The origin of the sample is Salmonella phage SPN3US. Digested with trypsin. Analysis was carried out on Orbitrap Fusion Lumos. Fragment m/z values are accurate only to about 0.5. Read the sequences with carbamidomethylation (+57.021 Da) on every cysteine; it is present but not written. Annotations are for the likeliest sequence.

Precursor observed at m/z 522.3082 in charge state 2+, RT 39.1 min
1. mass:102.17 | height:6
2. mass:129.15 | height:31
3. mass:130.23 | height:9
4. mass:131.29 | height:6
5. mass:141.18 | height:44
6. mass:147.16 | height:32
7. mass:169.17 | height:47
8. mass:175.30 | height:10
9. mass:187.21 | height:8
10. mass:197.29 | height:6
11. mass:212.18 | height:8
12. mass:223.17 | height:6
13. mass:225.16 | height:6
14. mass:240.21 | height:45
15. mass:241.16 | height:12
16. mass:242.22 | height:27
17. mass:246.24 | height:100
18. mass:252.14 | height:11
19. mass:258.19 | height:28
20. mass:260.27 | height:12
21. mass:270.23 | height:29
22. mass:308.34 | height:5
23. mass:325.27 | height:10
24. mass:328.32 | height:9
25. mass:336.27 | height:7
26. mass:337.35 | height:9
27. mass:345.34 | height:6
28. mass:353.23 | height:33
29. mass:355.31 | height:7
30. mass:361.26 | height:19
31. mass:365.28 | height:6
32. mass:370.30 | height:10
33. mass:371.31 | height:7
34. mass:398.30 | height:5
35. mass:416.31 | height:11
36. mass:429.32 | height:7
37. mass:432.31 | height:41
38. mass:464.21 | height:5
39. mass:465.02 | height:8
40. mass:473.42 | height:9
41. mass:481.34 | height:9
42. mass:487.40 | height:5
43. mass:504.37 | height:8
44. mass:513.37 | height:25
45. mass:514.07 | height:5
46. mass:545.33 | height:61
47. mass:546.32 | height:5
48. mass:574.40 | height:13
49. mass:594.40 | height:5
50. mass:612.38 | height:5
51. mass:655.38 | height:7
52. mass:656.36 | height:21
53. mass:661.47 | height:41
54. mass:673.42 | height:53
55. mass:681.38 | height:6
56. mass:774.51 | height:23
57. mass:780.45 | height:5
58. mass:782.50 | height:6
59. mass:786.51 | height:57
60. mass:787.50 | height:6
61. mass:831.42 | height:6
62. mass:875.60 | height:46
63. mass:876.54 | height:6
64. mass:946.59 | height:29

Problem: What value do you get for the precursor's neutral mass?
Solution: Using (m/z − 1.00728) × 2, the mass is 1042.602 Da.

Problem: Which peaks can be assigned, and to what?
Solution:
147.16 → y(1)
246.24 → y(2)
345.34 → y(3)
416.31 → y(4)
473.42 → y(5)
574.40 → y(6)
661.47 → y(7)
774.51 → y(8)
875.60 → y(9)
946.59 → y(10)
169.17 → b(2)
270.23 → b(3)
129.15 → y(1)-H2O
328.32 → y(3)-NH3
398.30 → y(4)-H2O
429.32 → y(9)-H2O++
252.14 → b(3)-H2O
365.28 → b(4)-H2O
681.38 → b(8)-H2O
780.45 → b(9)-H2O
141.18 → a(2)
242.22 → a(3)
355.31 → a(4)
513.37 → prec-H2O++
876.54 → y(9) 13C

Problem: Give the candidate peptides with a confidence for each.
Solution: PATLSTGAVVK
P(correct): 90%
Other contenders: QEIKALLTQ (5%)

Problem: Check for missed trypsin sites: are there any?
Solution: No, none.

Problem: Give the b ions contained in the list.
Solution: b2 and b3.